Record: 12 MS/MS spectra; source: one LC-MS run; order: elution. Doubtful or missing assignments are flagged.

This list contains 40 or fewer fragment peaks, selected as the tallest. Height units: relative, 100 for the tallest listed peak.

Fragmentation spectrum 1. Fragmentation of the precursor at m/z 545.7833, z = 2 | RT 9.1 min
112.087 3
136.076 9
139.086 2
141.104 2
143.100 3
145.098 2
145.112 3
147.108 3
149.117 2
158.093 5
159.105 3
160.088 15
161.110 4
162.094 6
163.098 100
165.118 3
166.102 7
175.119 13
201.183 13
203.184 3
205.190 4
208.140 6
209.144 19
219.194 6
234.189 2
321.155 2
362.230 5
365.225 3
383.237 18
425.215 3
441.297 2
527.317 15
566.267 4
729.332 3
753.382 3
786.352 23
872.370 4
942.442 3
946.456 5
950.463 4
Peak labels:
- y1+, 175.12
- y6+, 566.27
- y7+, 729.33
- b1+, 362.23
- b6+, 753.38
- y1-NH3+, 158.09
- y2-NH3+, 321.16
- imm(R-NH3), 112.09
- imm(Y), 136.08
First choice: [+304.2054]-GYGGGGYR
Confidence in the match: 0.90
Modifications: an iTRAQ 8-plex tag on the N-terminus | Chemical formula: C41[13C]7H71N14[15N]O14 | Precursor mass error: +0.9 ppm | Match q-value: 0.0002

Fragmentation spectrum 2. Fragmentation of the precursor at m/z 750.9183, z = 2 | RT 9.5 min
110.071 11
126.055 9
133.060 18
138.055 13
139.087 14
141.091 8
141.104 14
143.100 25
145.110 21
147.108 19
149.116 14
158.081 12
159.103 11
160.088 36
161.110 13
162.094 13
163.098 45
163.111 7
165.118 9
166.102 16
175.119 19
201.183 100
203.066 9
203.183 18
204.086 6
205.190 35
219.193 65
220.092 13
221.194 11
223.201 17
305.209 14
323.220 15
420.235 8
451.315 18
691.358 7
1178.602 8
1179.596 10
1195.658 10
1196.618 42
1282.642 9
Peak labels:
- y1+, 451.32
- b1+, 420.24
- b3+, 691.36
First choice: [+304.2054]-DRDEMVK[+304.2054]
Confidence in the match: 0.90
Modifications: an iTRAQ 8-plex tag on the N-terminus and an iTRAQ 8-plex tag on K7 | Chemical formula: C49[13C]14H109N17[15N]2O20S | Precursor mass error: -0.5 ppm | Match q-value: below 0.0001 | Source protein: Calcium-transporting ATPase (A0A3Q1EGS4) | Protein's organism: Acanthochromis polyacanthus

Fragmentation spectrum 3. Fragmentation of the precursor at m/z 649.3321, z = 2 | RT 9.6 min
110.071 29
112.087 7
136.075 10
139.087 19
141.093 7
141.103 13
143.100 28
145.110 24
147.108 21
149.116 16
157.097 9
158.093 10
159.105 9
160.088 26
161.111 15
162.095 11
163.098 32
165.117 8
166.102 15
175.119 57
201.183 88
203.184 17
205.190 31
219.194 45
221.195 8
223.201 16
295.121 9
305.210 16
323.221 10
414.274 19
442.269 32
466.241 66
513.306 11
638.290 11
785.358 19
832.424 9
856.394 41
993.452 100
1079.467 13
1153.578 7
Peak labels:
- y1+, 175.12
- y3+, 466.24
- y5+, 638.29
- y6+, 785.36
- y7+, 856.39
- b1+, 442.27
- b2+, 513.31
- b5+, 832.42
- y1-NH3+, 158.09
- a1+, 414.27
- imm(H), 110.07
- imm(R-NH3), 112.09
- imm(Y), 136.08
First choice: [+304.2054]-HAFGDQYR
Confidence in the match: 0.99
Modifications: an iTRAQ 8-plex tag on the N-terminus | Chemical formula: C51[13C]7H84N17[15N]O16 | Precursor mass error: -1.6 ppm | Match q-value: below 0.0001 | Source protein: Isocitrate dehydrogenase [NADP] (A0A3Q1G8R7) | Protein's organism: Acanthochromis polyacanthus

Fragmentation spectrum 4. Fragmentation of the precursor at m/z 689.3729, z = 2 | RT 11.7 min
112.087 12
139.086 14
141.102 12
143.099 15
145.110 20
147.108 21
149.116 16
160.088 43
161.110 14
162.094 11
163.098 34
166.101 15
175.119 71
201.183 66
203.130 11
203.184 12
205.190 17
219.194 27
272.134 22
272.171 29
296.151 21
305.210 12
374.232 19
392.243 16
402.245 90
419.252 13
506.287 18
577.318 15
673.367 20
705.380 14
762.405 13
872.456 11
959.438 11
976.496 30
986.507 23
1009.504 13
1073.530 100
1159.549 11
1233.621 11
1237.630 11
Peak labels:
- y1+, 175.12
- y3+, 402.25
- y6+, 673.37
- y8+, 872.46
- y9+, 986.51
- b1+, 392.24
- b2+, 506.29
- b3+, 577.32
- b4+, 705.38
- b5+, 762.41
- b7+, 976.50
- y2-NH3+, 272.13
- imm(R-NH3), 112.09
- cleaved tag, 305.21
First choice: [+304.2054]-SNAQGVDLNR
Confidence in the match: 0.99
Modifications: an iTRAQ 8-plex tag on the N-terminus | Chemical formula: C49[13C]7H96N19[15N]O20 | Precursor mass error: -0.2 ppm | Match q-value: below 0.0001 | Source protein: Carboxypeptidase E (A0A3Q1F3A8) | Protein's organism: Acanthochromis polyacanthus

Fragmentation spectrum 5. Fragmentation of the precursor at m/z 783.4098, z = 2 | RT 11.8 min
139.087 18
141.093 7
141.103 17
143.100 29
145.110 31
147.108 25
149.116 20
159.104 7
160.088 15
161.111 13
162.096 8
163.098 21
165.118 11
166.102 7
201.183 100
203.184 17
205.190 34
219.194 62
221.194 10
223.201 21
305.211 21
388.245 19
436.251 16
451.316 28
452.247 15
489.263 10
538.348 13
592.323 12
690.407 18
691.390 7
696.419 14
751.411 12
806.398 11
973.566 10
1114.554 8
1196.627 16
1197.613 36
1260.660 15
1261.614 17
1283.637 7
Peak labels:
- y1+, 451.32
- y2+, 538.35
- y4+, 696.42
- y8+, 1114.55
- b1+, 452.25
- b5-CH4SO+, 806.40
- prec-CH4SO++, 751.41
- cleaved tag, 305.21
First choice: [+304.2054]-M[+15.9949]TAMDSASK[+304.2054]
Confidence in the match: 0.80
Not ruled out: [+304.2054]-MTAM[+15.9949]DSASK[+304.2054] (0.10)
Source protein: ATP synthase subunit gamma (A0A3Q1FEA9) | Protein's organism: Acanthochromis polyacanthus

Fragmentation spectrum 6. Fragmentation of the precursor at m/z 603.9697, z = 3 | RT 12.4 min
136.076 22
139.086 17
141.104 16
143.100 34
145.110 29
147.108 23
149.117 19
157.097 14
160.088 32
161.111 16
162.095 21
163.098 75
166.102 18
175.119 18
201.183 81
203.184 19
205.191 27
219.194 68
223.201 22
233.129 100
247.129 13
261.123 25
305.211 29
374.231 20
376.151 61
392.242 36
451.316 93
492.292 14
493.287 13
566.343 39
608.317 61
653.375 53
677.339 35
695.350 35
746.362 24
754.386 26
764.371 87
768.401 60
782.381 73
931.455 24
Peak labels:
- y1+, 451.32
- y2+, 566.34
- y3+, 653.38
- y4+, 768.40
- y5+, 931.46
- b1+, 392.24
- b2+, 493.29
- b3+, 608.32
- b4+, 695.35
- b5+, 782.38
- b4-H2O+, 677.34
- b5-H2O+, 764.37
- a5+, 754.39
- internal PY-CO, 233.13
- internal PY, 261.12
- internal PYD, 376.15
- imm(Y), 136.08
- cleaved tag, 305.21
First choice: [+304.2054]-STDSSPYDSDK[+304.2054]
Confidence in the match: 0.99
Modifications: an iTRAQ 8-plex tag on the N-terminus and an iTRAQ 8-plex tag on K11 | Chemical formula: C62[13C]14H120N18[15N]2O30 | Precursor mass error: -0.9 ppm | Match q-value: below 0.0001

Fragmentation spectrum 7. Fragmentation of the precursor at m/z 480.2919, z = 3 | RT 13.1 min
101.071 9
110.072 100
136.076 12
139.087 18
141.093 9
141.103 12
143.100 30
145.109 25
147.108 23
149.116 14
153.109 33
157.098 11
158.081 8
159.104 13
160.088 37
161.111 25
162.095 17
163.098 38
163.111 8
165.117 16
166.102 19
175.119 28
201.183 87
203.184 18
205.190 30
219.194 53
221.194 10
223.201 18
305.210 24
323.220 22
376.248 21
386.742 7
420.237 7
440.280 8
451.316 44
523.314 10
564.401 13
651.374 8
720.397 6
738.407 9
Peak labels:
- y1+, 451.32
- y2+, 564.40
- b1+, 376.25
- b2+, 523.31
- b3+, 651.37
- b4+, 738.41
- b4-H2O+, 720.40
- imm(Q), 101.07
- imm(H), 110.07
- cleaved tag, 305.21
First choice: [+304.2054]-AFQSHLK[+304.2054]
Confidence in the match: 0.99
Modifications: an iTRAQ 8-plex tag on the N-terminus and an iTRAQ 8-plex tag on K7 | Chemical formula: C52[13C]14H107N17[15N]2O16 | Precursor mass error: -1.0 ppm | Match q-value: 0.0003

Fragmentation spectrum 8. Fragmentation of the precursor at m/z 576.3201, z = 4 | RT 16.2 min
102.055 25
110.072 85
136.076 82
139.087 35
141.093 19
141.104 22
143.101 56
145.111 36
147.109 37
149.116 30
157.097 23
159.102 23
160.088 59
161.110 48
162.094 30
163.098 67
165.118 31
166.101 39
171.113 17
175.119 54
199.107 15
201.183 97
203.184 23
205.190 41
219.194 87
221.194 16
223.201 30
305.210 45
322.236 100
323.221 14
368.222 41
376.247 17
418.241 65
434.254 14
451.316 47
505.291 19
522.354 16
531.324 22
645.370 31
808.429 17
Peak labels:
- y1+, 175.12
- y4+, 418.24
- y5+, 531.32
- y6+, 645.37
- y7+, 808.43
- imm(E), 102.06
- imm(Y), 136.08
- cleaved tag, 305.21
First choice: [+304.2054]-TK[+304.2054]SQGGEPTYNISVGR
Confidence in the match: 0.90
Modifications: an iTRAQ 8-plex tag on the N-terminus and an iTRAQ 8-plex tag on K2 | Chemical formula: C85[13C]14H164N28[15N]2O32 | Precursor mass error: -1.1 ppm | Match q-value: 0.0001 | Source protein: Profilin (A0A3Q1GJA8) | Protein's organism: Acanthochromis polyacanthus

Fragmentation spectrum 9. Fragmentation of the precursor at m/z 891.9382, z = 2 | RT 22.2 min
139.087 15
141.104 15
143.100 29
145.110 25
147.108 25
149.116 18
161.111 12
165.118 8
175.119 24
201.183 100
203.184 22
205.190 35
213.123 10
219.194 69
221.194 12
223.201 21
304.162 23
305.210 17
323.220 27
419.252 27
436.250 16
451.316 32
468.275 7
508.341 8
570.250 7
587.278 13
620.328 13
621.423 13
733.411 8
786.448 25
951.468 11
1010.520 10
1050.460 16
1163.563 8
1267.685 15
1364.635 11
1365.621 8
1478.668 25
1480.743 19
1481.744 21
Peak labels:
- y1+, 175.12
- y2+, 304.16
- y5+, 587.28
- y9+, 1050.46
- y10+, 1163.56
- y12+, 1364.64
- b1+, 419.25
- b3+, 620.33
- b4+, 733.41
- b7+, 1010.52
- y5-NH3+, 570.25
- cleaved tag, 305.21
First choice: [+304.2054]-NSNLGGYWGPEER
Confidence in the match: 0.99
Modifications: an iTRAQ 8-plex tag on the N-terminus | Chemical formula: C71[13C]7H115N22[15N]O25 | Precursor mass error: -1.2 ppm | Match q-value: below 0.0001 | Source protein: Galectin (A0A3Q1FEW7) | Protein's organism: Acanthochromis polyacanthus

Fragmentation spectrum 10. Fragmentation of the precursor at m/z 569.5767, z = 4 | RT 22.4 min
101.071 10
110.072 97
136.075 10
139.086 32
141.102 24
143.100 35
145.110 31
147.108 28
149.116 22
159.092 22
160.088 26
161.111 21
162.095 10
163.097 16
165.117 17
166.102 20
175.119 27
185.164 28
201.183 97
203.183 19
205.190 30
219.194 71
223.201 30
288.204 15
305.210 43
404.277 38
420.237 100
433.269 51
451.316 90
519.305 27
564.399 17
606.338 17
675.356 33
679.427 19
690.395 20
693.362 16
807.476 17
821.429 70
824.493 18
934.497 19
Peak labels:
- y1+, 451.32
- y2+, 564.40
- y3+, 679.43
- y4+, 807.48
- b1+, 420.24
- b2+, 519.31
- b3+, 606.34
- b4+, 693.36
- b6+, 821.43
- b7+, 934.50
- b4-H2O+, 675.36
- imm(Q), 101.07
- imm(H), 110.07
- cleaved tag, 305.21
First choice: [+304.2054]-DVSSAGLVIANHQDIK[+304.2054]
Confidence in the match: 0.99
Modifications: an iTRAQ 8-plex tag on the N-terminus and an iTRAQ 8-plex tag on K16 | Chemical formula: C85[13C]14H167N27[15N]2O31 | Precursor mass error: -0.7 ppm | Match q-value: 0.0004

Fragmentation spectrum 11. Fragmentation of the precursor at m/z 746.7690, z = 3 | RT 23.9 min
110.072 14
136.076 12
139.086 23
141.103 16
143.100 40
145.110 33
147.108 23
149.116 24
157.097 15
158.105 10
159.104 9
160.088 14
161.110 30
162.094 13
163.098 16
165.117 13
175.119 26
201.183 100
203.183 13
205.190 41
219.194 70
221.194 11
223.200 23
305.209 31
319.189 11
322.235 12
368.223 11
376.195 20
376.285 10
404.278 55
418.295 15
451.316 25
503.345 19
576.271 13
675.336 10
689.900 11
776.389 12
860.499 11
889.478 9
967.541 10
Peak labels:
- y1+, 175.12
- y3++, 160.09
- y4+, 376.20
- y6+, 576.27
- y7+, 675.34
- y8+, 776.39
- y9+, 889.48
- y11++, 689.90
- b1+, 404.28
- b2+, 503.35
- b5+, 860.50
- a1+, 376.29
- cleaved tag, 305.21
First choice: [+304.2054]-VVLEDGK[+304.2054]LTVAEGSGR
Confidence in the match: 0.99
Modifications: an iTRAQ 8-plex tag on the N-terminus and an iTRAQ 8-plex tag on K7 | Chemical formula: C83[13C]14H168N26[15N]2O31 | Precursor mass error: +0.5 ppm | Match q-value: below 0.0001 | Source protein: Dihydropyrimidinase like 4 (A0A3Q1FNV8) | Protein's organism: Acanthochromis polyacanthus

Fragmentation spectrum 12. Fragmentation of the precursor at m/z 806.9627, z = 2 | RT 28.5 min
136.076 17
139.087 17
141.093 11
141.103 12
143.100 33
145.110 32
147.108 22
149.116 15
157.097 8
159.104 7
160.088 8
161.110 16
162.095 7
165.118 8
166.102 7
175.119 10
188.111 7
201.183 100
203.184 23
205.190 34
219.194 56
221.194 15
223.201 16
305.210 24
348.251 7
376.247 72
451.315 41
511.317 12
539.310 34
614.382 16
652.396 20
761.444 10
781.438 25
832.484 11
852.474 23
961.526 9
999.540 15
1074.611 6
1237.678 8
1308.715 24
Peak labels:
- y1+, 451.32
- y2+, 614.38
- y3+, 761.44
- y4+, 832.48
- y5+, 961.53
- y6+, 1074.61
- y7+, 1237.68
- b1+, 376.25
- b2+, 539.31
- b3+, 652.40
- b4+, 781.44
- b5+, 852.47
- b6+, 999.54
- a1+, 348.25
- a2+, 511.32
- imm(Y), 136.08
- cleaved tag, 305.21
First choice: [+304.2054]-AYLEAFYK[+304.2054]
Confidence in the match: 0.99
Modifications: an iTRAQ 8-plex tag on the N-terminus and an iTRAQ 8-plex tag on K8 | Chemical formula: C64[13C]14H117N15[15N]2O19 | Precursor mass error: -0.8 ppm | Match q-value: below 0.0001 | Source protein: V-type proton ATPase subunit (A0A3Q1HQQ1) | Protein's organism: Acanthochromis polyacanthus

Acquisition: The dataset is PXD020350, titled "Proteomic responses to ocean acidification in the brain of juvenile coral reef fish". Species: Acanthochromis polyacanthus. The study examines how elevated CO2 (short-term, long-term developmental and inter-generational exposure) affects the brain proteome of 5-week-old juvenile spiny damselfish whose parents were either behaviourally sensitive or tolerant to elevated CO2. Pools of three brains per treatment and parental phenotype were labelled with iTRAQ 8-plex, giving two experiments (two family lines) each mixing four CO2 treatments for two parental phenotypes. Sample details: material: whole brain; time: juvenile, 5 weeks old; extract: protein, tryptic peptides, SCX fractionated; mixed channels: control and elevated CO2 (short-term, long-term, inter-generational) for sensitive and tolerant parental phenotypes. For digestion, trypsin was used. The instrument in this experiment was Q Exactive HF.